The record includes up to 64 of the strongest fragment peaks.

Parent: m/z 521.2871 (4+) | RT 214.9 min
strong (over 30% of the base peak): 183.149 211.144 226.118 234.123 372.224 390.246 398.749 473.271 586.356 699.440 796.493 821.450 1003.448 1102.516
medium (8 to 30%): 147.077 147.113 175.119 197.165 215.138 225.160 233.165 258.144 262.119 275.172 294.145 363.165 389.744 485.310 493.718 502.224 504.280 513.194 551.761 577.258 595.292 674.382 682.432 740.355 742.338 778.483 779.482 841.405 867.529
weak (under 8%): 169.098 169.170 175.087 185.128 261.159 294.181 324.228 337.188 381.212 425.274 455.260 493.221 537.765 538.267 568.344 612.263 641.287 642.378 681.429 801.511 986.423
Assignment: NFTKPQDGDVIAPLITPQK
Confidence: 0.99
Other possibilities: none
Protein match: Deoxynucleoside triphosphate triphosphohydrolase SAMHD1 (SAMHD1, Q9Y3Z3) | Protein's organism: Homo sapiens
Peaks accounted for: 147.113 y1 | 169.098 internal AP | 183.149 internal PL-28 | 185.128 internal IA | 211.144 internal PL | 215.138 internal IT | 226.118 internal PQ | 234.123 a2 | 258.144 y2-17 | 262.119 b2 | 275.172 y2 | 324.228 internal PLI | 363.165 b3 | 372.224 y3 | 389.744 y7-18^2+ | 398.749 y7^2+ | 425.274 internal PLIT | 455.260 y4-18 | 473.271 y4 | 493.221 b9-18^2+ | 493.718 b9-17^2+ | 502.224 b9^2+ | 513.194 internal PQDGD | 551.761 b10^2+ | 568.344 y5-18 | 586.356 y5 | 612.263 internal PQDGDV | 681.429 y6-18 | 699.440 y6 | 778.483 y7-18 | 796.493 y7 | 867.529 y8 | 986.423 b9-17 | 1003.448 b9 | 1102.516 b10

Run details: Derived from Homo sapiens. The sample: material: peripheral blood mononuclear cell nuclear extract; treatment: none (nuclear proteome); extract: nuclear extract, FASP digest; method: label-free, SAX fractionation; fraction: SAX pH 11. Proteolysis: trypsin. The data were collected using HCD fragmentation.